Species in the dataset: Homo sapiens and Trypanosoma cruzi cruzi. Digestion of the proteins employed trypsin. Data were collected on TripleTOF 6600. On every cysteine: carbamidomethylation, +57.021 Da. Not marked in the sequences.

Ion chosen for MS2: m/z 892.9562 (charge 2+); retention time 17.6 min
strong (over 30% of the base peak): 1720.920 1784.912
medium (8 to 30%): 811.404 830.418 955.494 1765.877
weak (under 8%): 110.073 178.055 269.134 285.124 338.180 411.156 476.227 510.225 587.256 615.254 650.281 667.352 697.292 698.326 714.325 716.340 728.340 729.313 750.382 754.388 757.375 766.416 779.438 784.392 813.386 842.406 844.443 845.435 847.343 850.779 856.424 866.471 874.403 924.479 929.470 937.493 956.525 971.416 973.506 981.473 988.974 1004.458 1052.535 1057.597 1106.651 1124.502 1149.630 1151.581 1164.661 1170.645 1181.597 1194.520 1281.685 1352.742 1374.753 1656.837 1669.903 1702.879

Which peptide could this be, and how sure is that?
DSAHGFLKVPPRM(+15.99)DAK (confidence 0.99)

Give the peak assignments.
y7 = 830.418, y8 = 929.470, y9 = 1057.597, y10 = 1170.645, y12 = 1374.753, y15 = 1669.903, b4 = 411.156, b6 = 615.254, b7 = 728.340, b8 = 856.424, b9 = 955.494, b10 = 1052.535, b14++ = 784.392, y6-NH3 = 716.340, y7-CH4SO = 766.416, y7-NH3 = 813.386, b9-H2O = 937.493, b15-NH3++ = 811.404, a6 = 587.256, precursor = 1784.912, imm(H) = 110.073